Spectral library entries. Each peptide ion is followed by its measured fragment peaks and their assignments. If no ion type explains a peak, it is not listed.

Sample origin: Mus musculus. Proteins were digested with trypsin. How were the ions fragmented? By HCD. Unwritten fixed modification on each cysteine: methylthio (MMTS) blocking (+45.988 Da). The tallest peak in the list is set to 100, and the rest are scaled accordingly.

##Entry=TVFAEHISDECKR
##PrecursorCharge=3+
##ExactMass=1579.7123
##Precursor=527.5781
MZ	Abund	assignment
173.128	70	a2
175.119	4	y1
191.118	2	FA-CO internal
201.123	17	b2
219.113	3	FA internal
223.155	1	HI-CO internal
249.098	2	EH-H2O internal
251.150	2	HI internal
267.109	3	EH internal
338.146	3	AEH internal
380.193	1	EHI internal
448.701	1	y7^2+
452.210	2	y3
460.872	4	y11^3+
461.207	4	y11^3+ isotope
485.214	8	FAEH internal
517.231	20	y8^2+
572.747	4	y9-H2O^2+
581.253	6	y4
581.753	10	y9^2+
617.271	17	y10^2+
681.800	5	y11-H2O^2+
685.330	2	b6
690.805	100	y11^2+
696.280	3	y5
740.338	5	y12^2+
783.312	30	y6
896.396	17	y7
1033.455	6	y8
1162.498	2	y9
END
Estimated probability: 99%

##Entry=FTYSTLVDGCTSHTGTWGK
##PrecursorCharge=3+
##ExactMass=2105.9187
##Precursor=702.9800
MZ	Abund	assignment
159.092	39	imm. W
187.144	17	TL-CO internal
204.134	21	y2
215.139	20	TL internal
221.128	71	a2
231.113	22	b2-H2O
237.123	20	TY-CO internal
249.123	43	b2
265.118	14	TY internal
334.140	35	TYS-H2O internal
352.150	12	TYS internal
394.176	15	b3-H2O
548.281	13	y5
590.747	30	y11^2+
648.260	24	y12^2+
649.327	23	y6
697.795	47	y13^2+
754.337	35	y14^2+
786.388	18	y7
795.858	13	y15-H2O^2+
804.859	20	y15^2+
848.376	34	y16^2+
873.423	16	y8
929.907	19	y17^2+
930.408	31	y17^2+ isotope
974.466	20	y9
1180.486	44	y11
1277.500	12	y12-H2O
1278.501	13	y12-H2O isotope
1295.513	100	y12
1394.584	43	y13
END
Estimated probability: 99%